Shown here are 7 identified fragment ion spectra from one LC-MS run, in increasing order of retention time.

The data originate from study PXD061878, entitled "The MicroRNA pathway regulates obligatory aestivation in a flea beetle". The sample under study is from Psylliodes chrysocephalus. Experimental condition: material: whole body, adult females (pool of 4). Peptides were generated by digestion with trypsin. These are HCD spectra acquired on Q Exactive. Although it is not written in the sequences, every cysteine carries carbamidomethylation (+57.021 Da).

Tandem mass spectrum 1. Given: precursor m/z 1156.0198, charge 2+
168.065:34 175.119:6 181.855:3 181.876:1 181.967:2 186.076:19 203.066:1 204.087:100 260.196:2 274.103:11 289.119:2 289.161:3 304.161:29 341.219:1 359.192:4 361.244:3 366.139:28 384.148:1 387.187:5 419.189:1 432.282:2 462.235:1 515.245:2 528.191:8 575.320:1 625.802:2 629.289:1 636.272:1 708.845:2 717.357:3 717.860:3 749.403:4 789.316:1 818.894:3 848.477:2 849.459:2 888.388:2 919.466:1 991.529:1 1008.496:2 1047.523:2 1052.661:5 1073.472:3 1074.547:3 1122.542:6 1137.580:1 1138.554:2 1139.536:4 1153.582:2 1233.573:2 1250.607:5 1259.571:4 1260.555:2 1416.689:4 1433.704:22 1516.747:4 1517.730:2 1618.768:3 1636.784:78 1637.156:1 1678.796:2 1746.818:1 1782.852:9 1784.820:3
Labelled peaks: {"168.065": "HexNAc-2H2O", "186.076": "HexNAc-H2O", "203.066": "b(2)", "204.087": "HexNAc", "260.196": "y(2)", "274.103": "b(3)", "359.192": "a(4)", "361.244": "y(3)", "366.139": "HexHexNAc", "387.187": "b(4)", "432.282": "y(4)", "515.245": "b(5)", "528.191": "Hex2HexNAc", "629.289": "b(6)", "717.357": "Y0++", "717.860": "Y0++ M+1", "789.316": "b(7)", "818.894": "Y1++", "888.388": "b(8)", "919.466": "y(8)", "1047.523": "y(9)", "1073.472": "b(10)", "1433.704": "Y0", "1636.784": "Y1", "1782.852": "Y1+Fuc"}
Matches:
#1 SDAIQNCVN[+876.3223]ATLK isolated at M+1, highly likely, 90%
Modifications: an N-glycan of composition HexNAc2Hex2Fuc1 on N9
Matched intensity: 73%
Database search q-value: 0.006
From protein: Uncharacterized protein (PSYICH_LOCUS5165, A0A9P0CR19)
Protein positions: 155-167
Protein's organism: Psylliodes chrysocephalus

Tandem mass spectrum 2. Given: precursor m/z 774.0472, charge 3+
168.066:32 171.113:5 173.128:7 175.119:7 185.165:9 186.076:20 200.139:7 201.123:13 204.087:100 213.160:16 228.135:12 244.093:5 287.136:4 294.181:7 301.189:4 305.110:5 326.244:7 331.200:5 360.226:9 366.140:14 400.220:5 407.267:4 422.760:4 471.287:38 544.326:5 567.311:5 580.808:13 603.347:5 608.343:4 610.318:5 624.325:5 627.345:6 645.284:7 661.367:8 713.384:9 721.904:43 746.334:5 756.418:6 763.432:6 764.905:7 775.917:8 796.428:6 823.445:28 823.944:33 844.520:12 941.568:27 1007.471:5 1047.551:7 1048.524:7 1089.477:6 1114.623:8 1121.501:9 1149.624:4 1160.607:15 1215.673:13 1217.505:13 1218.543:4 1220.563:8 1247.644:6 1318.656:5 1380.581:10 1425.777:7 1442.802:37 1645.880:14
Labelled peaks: {"168.066": "HexNAc-2H2O", "186.076": "HexNAc-H2O", "200.139": "a(2)", "204.087": "HexNAc", "228.135": "b(2)", "294.181": "y(2)", "301.189": "a(3)", "366.140": "HexHexNAc", "407.267": "y(3)", "544.326": "y(4)", "608.343": "y(10)++", "721.904": "Y0++", "823.445": "Y1++", "823.944": "Y1++ M+1", "1114.623": "y(9)", "1149.624": "b(10)", "1215.673": "y(10)", "1442.802": "Y0", "1645.880": "Y1"}
Matches:
#1 NLTSQEILHIFK, glycosylated (about 876 Da of glycan, composition uncertain), taking the precursor as the M+1 isotope peak, highly likely, 90%

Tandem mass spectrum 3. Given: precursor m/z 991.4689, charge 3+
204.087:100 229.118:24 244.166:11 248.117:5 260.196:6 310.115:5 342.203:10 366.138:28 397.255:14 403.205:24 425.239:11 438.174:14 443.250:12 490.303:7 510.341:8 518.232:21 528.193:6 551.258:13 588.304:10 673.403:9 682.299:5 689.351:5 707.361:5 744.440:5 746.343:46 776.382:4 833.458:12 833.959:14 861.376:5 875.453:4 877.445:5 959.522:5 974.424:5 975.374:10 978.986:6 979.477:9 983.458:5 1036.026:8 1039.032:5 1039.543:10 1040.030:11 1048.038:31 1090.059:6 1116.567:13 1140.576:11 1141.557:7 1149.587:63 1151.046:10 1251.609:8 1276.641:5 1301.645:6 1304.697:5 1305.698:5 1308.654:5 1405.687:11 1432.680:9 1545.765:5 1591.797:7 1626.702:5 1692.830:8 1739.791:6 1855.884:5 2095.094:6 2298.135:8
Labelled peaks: {"204.087": "HexNAc", "229.118": "b(2)", "260.196": "y(2)", "342.203": "b(3)", "366.138": "HexHexNAc", "397.255": "y(3)", "425.239": "b(4)-H2O", "443.250": "b(4)", "510.341": "y(4)", "528.193": "Hex2HexNAc", "588.304": "b(5)-H2O", "673.403": "y(5)", "689.351": "b(6)-H2O", "707.361": "b(6)", "744.440": "y(6)", "776.382": "b(7)-H2O", "875.453": "b(8)-H2O", "877.445": "y(15)++", "959.522": "y(8)", "1048.038": "Y0++", "1149.587": "Y1++", "2298.135": "Y1"}
Matches:
#1 DLLTYTSVENNTAYLHIK with an N-glycan of about 876 Da, composition not settled, taking the precursor as the M+1 isotope peak, highly likely, 90%

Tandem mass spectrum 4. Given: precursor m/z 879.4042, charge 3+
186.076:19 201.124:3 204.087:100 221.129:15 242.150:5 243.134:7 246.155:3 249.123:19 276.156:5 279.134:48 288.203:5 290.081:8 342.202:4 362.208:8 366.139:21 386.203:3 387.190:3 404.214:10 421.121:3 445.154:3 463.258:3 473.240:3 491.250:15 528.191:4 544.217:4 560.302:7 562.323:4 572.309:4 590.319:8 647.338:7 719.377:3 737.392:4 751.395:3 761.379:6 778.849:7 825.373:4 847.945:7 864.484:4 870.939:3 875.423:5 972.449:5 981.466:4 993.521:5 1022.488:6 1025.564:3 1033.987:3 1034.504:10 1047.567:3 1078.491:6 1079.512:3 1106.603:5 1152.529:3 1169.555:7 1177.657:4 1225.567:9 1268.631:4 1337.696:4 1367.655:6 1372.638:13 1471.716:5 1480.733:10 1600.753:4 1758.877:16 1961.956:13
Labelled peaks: {"186.076": "HexNAc-H2O", "204.087": "HexNAc", "221.129": "a(2)", "243.134": "int(LE)", "249.123": "b(2)", "276.156": "y(2)", "342.202": "int(LEV)", "362.208": "b(3)", "366.139": "HexHexNAc", "386.203": "y(3)-H2O", "387.190": "y(3)-NH3", "404.214": "y(3)", "463.258": "a(4)", "473.240": "b(4)-H2O", "491.250": "b(4)", "528.191": "Hex2HexNAc", "560.302": "y(5)", "562.323": "a(5)", "572.309": "b(5)-H2O", "590.319": "b(5)", "647.338": "y(6)", "719.377": "b(6)-H2O", "737.392": "b(6)", "761.379": "y(7)", "875.423": "y(8)", "981.466": "b(8)-NH3", "1022.488": "y(9)", "1152.529": "y(10)-NH3", "1169.555": "y(10)", "1268.631": "y(11)", "1758.877": "Y0", "1961.956": "Y1"}
Matches:
#1 TFLEVFFNNSGVQEK, glycosylated (about 876 Da of glycan, composition uncertain), taking the precursor as the M+1 isotope peak, highly likely, 90%

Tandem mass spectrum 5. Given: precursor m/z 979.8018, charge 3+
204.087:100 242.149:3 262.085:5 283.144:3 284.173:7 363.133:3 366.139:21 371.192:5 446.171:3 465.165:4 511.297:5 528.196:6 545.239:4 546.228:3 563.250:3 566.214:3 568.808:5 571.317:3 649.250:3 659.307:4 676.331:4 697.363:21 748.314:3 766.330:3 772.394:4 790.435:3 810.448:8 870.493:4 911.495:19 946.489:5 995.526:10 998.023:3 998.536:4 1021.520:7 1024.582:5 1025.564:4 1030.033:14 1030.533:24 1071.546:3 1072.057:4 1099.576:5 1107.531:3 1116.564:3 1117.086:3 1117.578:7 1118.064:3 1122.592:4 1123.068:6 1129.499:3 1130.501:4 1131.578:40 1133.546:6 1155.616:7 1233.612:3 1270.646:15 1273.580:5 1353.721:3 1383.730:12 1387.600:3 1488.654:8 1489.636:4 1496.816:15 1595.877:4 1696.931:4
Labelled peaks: {"204.087": "HexNAc", "262.085": "b(2)", "284.173": "y(2)", "363.133": "b(3)", "366.139": "HexHexNAc", "446.171": "b(4)-H2O", "511.297": "y(4)", "528.196": "Hex2HexNAc", "545.239": "b(5)-H2O", "546.228": "b(5)-NH3", "563.250": "b(5)", "659.307": "b(6)-NH3", "676.331": "b(6)", "697.363": "y(6)", "772.394": "b(7)-NH3", "810.448": "y(7)", "911.495": "y(8)", "1024.582": "y(9)", "1030.033": "Y0++", "1030.533": "Y0++ M+1", "1131.578": "Y1++", "1155.616": "y(10)", "1270.646": "y(11)", "1383.730": "y(12)", "1496.816": "y(13)", "1595.877": "y(14)", "1696.931": "y(15)"}
Matches:
#1 M[+15.9949]NTTVLLDMITLGENIHK plus an N-glycan near 876 Da; its composition is open, taking the precursor as the M+2 isotope peak, highly likely, 90%

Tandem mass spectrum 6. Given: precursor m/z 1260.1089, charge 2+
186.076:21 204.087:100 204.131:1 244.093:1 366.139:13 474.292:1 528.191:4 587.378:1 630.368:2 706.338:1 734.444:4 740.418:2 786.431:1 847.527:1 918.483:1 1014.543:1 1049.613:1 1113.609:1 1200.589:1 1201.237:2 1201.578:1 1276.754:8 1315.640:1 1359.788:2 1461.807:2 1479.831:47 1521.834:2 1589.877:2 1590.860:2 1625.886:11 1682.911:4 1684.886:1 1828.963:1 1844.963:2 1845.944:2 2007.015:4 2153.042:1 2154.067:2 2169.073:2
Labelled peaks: {"186.076": "HexNAc-H2O", "204.087": "HexNAc", "366.139": "HexHexNAc", "474.292": "y(4)", "528.191": "Hex2HexNAc", "587.378": "y(5)", "734.444": "y(6)", "740.418": "Y1++", "786.431": "b(7)-NH3", "847.527": "y(7)", "918.483": "b(8)", "1014.543": "b(9)-NH3", "1049.613": "y(9)", "1113.609": "b(10)-NH3", "1276.754": "Y0", "1479.831": "Y1", "1625.886": "Y1+Fuc", "1682.911": "Y2", "1828.963": "Y2+Fuc", "1844.963": "Y3", "2007.015": "Y4", "2169.073": "Y5"}
Matches:
#1 LN[+1241.4545]TTIFLDLVK isolated at M+1, highly likely, 90%
Modifications: an N-glycan of composition HexNAc3Hex3Fuc1 on N2
Matched intensity: 90%
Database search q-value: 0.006
From protein: Uncharacterized protein (PSYICH_LOCUS2975, A0A9P0CKX7)
Protein positions: 42-52
Protein's organism: Psylliodes chrysocephalus

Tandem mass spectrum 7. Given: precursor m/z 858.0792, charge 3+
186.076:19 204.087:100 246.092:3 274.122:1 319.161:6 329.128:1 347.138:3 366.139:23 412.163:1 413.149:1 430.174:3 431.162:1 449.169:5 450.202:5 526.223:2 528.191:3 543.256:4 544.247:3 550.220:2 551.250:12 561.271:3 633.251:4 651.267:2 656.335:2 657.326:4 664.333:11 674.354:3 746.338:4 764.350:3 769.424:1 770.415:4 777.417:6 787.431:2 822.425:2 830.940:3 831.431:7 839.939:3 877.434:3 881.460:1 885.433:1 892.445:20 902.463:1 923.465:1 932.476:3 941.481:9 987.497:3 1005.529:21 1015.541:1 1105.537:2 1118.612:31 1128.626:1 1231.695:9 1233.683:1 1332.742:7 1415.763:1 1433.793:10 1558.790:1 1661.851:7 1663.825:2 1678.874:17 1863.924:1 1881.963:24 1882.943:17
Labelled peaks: {"186.076": "HexNAc-H2O", "204.087": "HexNAc", "246.092": "b(2)", "319.161": "y(3)", "329.128": "b(3)-H2O", "347.138": "b(3)", "366.139": "HexHexNAc", "430.174": "b(4)-H2O", "431.162": "b(4)-NH3", "450.202": "y(4)", "528.191": "Hex2HexNAc", "543.256": "b(5)-H2O", "544.247": "b(5)-NH3", "551.250": "y(5)", "561.271": "b(5)", "657.326": "b(6)-NH3", "664.333": "y(6)", "674.354": "b(6)", "769.424": "b(7)-H2O", "770.415": "b(7)-NH3", "777.417": "y(7)", "787.431": "b(7)", "839.939": "Y0++", "885.433": "b(8)-NH3", "892.445": "y(8)", "902.463": "b(8)", "941.481": "Y1++", "1005.529": "y(9)", "1015.541": "b(9)", "1118.612": "y(10)", "1128.626": "b(10)", "1231.695": "y(11)", "1332.742": "y(12)", "1433.793": "y(13)", "1678.874": "Y0", "1881.963": "Y1"}
Matches:
#1 MNTTILLDIITMGDK carrying about 892 Da of N-glycan of unsettled composition, taking the precursor as the M+1 isotope peak, highly likely, 90%